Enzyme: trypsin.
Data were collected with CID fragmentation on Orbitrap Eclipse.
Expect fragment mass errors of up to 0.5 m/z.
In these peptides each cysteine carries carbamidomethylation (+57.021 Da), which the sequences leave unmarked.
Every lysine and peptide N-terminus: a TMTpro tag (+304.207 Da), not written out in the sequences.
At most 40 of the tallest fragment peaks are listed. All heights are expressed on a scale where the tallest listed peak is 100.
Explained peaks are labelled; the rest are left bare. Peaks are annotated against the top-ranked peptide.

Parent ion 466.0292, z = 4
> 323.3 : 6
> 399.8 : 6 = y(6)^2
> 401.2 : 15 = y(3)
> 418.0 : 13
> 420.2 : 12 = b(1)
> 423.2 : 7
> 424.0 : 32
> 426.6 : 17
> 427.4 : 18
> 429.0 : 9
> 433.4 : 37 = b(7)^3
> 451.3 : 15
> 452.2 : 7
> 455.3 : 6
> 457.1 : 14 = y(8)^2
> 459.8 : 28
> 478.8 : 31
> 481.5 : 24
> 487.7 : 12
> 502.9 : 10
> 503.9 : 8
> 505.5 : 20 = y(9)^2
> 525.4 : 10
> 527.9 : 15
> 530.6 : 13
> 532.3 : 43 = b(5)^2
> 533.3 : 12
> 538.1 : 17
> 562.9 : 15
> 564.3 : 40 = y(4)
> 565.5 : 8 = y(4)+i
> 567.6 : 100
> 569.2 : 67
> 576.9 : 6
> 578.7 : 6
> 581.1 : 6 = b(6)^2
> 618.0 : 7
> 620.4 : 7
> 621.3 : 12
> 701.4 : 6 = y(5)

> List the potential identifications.
DKPGGPHYILR
ID confidence: 99%

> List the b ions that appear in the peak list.
b1, b5, b6 and b7.

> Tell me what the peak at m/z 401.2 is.
m/z 401.2 corresponds to y(3), i.e. the last 3 residues (ILR), charge 1+.